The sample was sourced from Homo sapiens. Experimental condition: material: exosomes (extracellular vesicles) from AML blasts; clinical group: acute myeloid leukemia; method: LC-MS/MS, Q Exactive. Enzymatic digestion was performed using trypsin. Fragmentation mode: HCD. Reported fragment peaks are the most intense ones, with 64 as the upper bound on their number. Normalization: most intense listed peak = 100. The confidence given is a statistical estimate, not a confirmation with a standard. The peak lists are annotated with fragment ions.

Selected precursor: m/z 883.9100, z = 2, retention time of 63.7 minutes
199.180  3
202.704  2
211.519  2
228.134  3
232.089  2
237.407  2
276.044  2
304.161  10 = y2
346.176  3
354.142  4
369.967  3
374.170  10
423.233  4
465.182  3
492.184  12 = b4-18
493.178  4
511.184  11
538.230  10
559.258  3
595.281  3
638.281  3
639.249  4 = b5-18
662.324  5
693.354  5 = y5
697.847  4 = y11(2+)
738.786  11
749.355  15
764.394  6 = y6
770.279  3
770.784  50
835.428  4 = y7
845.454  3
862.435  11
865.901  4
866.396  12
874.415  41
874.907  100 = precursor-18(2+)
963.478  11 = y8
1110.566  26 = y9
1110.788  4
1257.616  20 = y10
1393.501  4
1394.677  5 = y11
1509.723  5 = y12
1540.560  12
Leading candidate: QQ(+0.98)DHFFQAAFLEER (45%) or QQDHFFQAAFLEER as its M+1 isotope (30%) or Q(+0.98)QDHFFQAAFLEER (25%)
Source protein: Pleckstrin (PLEK, P08567) | Organism: Homo sapiens | Neutral mass: 1765.805 Da